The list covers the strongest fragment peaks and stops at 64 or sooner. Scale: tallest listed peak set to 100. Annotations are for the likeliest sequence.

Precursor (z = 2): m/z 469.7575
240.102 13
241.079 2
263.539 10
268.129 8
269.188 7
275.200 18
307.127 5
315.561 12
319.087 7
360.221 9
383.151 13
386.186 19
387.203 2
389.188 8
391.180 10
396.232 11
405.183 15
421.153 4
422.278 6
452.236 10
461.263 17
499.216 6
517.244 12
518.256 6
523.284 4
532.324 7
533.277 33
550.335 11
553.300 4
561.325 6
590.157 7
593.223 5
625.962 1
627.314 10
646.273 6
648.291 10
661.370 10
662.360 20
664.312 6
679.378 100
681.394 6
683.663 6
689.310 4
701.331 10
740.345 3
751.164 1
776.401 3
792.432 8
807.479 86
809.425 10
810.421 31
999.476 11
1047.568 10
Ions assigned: 389.188 [b3], 422.278 [y3], 517.244 [b4], 532.324 [y4-H2O], 550.335 [y4], 661.370 [y5-H2O], 664.312 [b5], 679.378 [y5], 807.479 [y6]
Best hit: MKEQFKK
Reliability: confident
Modifications: none
Formula: C42H71N11O11S
Calculated mass: 937.5055 Da
Mass error: -5.4 ppm
Share of listed intensity explained: 37%
Measured neutral mass: 937.500 Da
Order taken from the database: none

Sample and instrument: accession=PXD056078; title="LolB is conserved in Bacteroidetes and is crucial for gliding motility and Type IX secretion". The analysed material came from Flavobacterium johnsoniae. Protease used: trypsin. Tandem mass spectra were obtained on timsTOF Pro.